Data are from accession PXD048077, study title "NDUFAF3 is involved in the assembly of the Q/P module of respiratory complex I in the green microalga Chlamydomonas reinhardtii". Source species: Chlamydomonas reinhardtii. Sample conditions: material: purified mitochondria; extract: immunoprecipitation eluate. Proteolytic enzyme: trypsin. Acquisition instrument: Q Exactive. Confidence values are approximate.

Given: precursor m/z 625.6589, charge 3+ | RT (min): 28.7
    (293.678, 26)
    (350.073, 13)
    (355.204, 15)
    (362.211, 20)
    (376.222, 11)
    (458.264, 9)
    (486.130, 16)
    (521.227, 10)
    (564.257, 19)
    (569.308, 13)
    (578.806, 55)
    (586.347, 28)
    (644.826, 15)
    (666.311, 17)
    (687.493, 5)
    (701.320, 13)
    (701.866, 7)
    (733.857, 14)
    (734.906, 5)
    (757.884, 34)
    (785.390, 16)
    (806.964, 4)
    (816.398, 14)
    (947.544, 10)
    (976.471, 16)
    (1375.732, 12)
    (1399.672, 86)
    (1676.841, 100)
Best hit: VVYLDEPSTGLDPASRR
Posterior probability: 90%
Mods: none
Precursor error: +0.8 ppm
Backbone bonds with an ion: 4 of 16
Observed mass: 1873.955 Da
Fragment ions: 293.678 is y5 2+; 362.211 is b3; 521.227 is internal YLDE; 578.806 is y11 2+; 586.347 is y5; 1676.841 is y15